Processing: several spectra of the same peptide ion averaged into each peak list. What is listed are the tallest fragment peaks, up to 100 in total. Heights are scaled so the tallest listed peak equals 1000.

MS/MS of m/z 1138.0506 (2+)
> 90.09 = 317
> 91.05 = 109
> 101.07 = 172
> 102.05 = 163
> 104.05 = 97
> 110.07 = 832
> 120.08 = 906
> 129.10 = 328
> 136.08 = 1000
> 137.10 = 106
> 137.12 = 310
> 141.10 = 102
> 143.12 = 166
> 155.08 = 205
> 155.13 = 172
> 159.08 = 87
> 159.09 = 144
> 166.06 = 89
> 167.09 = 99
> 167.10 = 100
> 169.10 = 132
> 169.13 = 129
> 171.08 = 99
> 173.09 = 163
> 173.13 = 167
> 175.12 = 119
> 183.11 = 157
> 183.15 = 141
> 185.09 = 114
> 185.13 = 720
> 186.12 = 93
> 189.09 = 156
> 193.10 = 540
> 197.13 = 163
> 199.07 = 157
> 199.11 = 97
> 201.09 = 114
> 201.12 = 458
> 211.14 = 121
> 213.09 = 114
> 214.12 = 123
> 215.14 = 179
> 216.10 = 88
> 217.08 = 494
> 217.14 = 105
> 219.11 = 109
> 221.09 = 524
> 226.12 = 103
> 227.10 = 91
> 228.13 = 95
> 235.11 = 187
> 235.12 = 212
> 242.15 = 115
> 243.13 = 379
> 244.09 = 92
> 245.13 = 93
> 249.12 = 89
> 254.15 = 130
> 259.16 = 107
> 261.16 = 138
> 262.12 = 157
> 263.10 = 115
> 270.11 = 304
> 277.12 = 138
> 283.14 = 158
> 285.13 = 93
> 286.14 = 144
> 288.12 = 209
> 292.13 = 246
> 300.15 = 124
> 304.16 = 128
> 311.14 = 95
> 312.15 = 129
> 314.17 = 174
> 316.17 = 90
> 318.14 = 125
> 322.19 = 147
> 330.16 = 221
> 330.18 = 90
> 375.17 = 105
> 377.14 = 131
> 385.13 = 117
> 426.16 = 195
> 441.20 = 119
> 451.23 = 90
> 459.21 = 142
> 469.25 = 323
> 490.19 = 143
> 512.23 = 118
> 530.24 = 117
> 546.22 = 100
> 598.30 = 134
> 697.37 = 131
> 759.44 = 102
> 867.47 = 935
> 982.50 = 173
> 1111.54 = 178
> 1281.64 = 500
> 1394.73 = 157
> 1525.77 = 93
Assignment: GYATDIEMIGIEDGIVEFHR[Label:13C(6)15N(4)]
Confidence: almost certain, 99%
PTMs: a heavy SILAC label on R20; Chemical formula: C94[13C]6H153N21[15N]4O33S; Intensity explained: 47%; Organism: Escherichia coli; Order taken from the database: G1-Y2, T4-E7, G10-I11, G14-I15
Peak assignments:
* 102.05 = immonium E
* 104.05 = immonium M
* 110.07 = immonium H
* 120.08 = immonium F
* 136.08 = immonium Y
* 185.13 = y1
* 193.10 = a2
* 221.09 = b2
* 270.11 = internal ATD-H2O
* 286.14 = internal DGI
* 288.12 = internal ATD
* 292.13 = b3
* 300.15 = internal GIE
* 312.15 = internal TDI-H2O
* 322.19 = y2
* 330.16 = internal TDI
* 375.17 = b4-H2O
* 459.21 = internal TDIE
* 469.25 = y3
* 490.19 = b5-H2O
* 598.30 = y4
* 697.37 = y5
* 867.47 = y7
* 982.50 = y8
* 1111.54 = y9
* 1281.64 = y11
* 1394.73 = y12
* 1525.77 = y13

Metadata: The material is from Escherichia coli. The experiment used HCD for fragmentation.